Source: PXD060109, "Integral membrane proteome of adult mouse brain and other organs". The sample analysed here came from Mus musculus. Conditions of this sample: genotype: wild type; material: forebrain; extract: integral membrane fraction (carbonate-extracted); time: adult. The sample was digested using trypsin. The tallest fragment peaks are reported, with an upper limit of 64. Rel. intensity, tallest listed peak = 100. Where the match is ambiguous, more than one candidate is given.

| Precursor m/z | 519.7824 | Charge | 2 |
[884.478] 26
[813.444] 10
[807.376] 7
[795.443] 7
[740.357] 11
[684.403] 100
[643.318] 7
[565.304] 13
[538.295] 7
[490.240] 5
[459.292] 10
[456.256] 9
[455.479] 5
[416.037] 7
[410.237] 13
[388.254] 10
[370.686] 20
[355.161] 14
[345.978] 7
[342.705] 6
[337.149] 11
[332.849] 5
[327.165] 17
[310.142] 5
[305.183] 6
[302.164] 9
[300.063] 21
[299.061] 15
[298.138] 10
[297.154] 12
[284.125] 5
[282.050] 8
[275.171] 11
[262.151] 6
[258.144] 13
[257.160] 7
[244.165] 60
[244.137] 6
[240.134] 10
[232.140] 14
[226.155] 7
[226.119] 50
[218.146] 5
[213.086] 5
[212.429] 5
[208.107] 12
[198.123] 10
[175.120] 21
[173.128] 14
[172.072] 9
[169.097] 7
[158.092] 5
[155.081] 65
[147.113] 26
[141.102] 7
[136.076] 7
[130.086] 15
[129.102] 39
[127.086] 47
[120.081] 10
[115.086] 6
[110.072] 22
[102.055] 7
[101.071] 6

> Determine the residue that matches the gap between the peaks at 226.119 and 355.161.
For a gap of 129.042, the match is glutamate (E), with residue mass 129.043.

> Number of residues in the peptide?
10 amino acid residues.

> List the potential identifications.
{"GPAEPQALQK": 0.99}

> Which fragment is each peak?
684.403 -> y6 | 155.081 -> b2 | 226.119 -> b3 | 127.086 -> a2 | 129.102 -> y1-H2O | 884.478 -> y8 | 147.113 -> y1 | 327.165 -> a4 | 130.086 -> y1-NH3 | 355.161 -> b4 | 410.237 -> PQAL internal | 258.144 -> y2-NH3 | 297.154 -> PQA internal | 208.107 -> b3-H2O | 337.149 -> b4-H2O | 275.171 -> y2 | 298.138 -> PAE internal | 198.123 -> a3 | 813.444 -> y7 | 459.292 -> y4 | 388.254 -> y3 | 102.055 -> imm(E) | 538.295 -> PQALQ internal | 795.443 -> y7-H2O | 169.097 -> PA internal | 141.102 -> PA-CO internal | 257.160 -> y2-H2O | 101.071 -> imm(Q) | 342.705 -> y6++